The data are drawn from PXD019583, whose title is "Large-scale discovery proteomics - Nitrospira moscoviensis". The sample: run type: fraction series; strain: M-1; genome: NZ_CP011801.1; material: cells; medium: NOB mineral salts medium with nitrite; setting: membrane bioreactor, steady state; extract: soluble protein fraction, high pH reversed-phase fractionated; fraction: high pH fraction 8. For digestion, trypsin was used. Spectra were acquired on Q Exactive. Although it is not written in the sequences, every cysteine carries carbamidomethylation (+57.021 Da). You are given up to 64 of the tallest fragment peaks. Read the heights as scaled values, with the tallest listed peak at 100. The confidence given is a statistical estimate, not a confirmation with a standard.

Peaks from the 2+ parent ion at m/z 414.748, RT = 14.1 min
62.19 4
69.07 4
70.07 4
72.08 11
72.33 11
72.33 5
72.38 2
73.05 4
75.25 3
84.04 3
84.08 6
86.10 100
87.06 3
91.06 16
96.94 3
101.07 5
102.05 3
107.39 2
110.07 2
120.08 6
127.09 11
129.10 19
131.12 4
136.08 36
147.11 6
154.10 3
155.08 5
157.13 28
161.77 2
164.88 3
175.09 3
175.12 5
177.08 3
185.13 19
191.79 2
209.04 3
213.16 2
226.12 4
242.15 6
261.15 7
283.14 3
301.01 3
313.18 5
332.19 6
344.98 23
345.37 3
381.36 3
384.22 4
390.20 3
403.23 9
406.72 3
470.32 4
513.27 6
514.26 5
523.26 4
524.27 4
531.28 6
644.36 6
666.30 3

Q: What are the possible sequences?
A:
- LAIQAANK | confident

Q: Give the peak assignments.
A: Imm-Q-NH3 = 84.04 | Imm-K-NH3 = 84.08 | Imm-L/I = 86.10 | Imm-N = 87.06 | Imm-Q = 101.07 | y1-H2O = 129.10 | y1 = 147.11 | a2 = 157.13 | b2 = 185.13 | int(IQ) = 242.15 | y2 = 261.15 | int(AIQ) = 313.18 | y3 = 332.19 | int(AIQA) = 384.22 | y4 = 403.23 | y5-NH3 = 514.26 | y5 = 531.28 | y6 = 644.36

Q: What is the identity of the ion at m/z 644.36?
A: Ion y6 is the peak at m/z 644.36: the last 6 residues (IQAANK), charge 1+.

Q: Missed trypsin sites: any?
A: Count: 0.

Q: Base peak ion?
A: For m/z 86.10, the assignment is Imm-L/I: the immonium ion of leucine or isoleucine.

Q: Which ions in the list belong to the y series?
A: y1, y2, y3, y4, y5 and y6.